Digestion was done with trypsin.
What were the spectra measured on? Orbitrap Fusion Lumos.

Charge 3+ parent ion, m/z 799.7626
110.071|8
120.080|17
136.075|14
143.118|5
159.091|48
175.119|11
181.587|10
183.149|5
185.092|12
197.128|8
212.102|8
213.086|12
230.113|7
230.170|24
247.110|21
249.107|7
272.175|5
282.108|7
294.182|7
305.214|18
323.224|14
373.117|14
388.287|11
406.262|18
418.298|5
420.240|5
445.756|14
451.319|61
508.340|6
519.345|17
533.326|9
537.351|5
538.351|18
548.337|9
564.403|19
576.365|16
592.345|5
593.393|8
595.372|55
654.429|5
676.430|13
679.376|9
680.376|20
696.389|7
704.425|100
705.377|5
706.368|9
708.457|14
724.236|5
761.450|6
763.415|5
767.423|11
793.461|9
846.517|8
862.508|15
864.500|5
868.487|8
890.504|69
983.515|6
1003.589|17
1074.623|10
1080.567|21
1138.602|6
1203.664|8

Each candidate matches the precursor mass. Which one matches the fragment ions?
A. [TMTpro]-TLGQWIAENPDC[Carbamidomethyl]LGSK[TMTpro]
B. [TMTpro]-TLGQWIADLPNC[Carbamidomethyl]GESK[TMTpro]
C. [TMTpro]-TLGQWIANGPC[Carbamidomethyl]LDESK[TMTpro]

[TMTpro]-TLGQWIAENPDC[Carbamidomethyl]LGSK[TMTpro] (A).

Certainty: 99%
Identified fragments:
| m/z | ion |
|---|---|
| 159.091 | imm(W) |
| 185.092 | internal PD-CO |
| 212.102 | internal NP |
| 213.086 | internal PD |
| 305.214 | cleaved tag |
| 373.117 | internal PDC[Carbamidomethyl] |
| 406.262 | b1 |
| 451.319 | y1 |
| 519.345 | b2 |
| 538.351 | y2 |
| 576.365 | b3 |
| 595.372 | y3 |
| 676.430 | a4 |
| 704.425 | b4 |
| 708.457 | y4 |
| 862.508 | a5 |
| 868.487 | y5 |
| 890.504 | b5 |
| 983.515 | y6 |
| 1003.589 | b6 |
| 1074.623 | b7 |
| 1080.567 | y7 |
| 1203.664 | b8 |